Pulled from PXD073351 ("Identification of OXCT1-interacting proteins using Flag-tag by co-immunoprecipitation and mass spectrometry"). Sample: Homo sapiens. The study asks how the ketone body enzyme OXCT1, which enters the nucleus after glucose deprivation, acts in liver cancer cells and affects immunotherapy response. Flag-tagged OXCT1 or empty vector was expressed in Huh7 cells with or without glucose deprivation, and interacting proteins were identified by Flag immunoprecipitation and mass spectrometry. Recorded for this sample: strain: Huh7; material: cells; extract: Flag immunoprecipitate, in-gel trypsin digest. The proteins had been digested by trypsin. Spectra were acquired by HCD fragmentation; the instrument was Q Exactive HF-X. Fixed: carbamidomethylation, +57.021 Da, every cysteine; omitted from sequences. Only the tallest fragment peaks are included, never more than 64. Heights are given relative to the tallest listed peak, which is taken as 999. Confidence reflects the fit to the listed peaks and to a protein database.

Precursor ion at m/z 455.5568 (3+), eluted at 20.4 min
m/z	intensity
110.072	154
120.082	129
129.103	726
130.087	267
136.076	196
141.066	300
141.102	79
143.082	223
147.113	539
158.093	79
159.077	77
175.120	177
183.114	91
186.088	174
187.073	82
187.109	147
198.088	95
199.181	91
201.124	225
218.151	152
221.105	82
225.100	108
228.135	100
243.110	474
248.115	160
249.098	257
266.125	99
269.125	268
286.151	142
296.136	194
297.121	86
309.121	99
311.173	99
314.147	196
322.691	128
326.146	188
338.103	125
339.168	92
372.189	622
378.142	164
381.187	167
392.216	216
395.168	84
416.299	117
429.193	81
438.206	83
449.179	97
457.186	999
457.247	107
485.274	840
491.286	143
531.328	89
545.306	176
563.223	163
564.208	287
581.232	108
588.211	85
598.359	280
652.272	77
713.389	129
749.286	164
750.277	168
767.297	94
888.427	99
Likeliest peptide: QHEADADLIN[-17.0265]AGK
Match confidence: about even
Peaks accounted for: 110.07 [imm H], 129.10 [y1-H2O], 130.09 [y1-NH3], 147.11 [y1], 187.11 [y2-NH3], 198.09 [b3^2+], 248.12 [b2-H2O], 249.10 [b2-NH3], 266.13 [b2], 339.17 [IN[-17.0265]AG internal], 372.19 [y4], 378.14 [b3-NH3], 395.17 [b3], 449.18 [b4-NH3], 485.27 [y5], 563.22 [b5-H2O], 564.21 [b5-NH3], 581.23 [b5], 598.36 [y6], 652.27 [b6], 713.39 [y7], 749.29 [b7-H2O], 750.28 [b7-NH3], 767.30 [b7]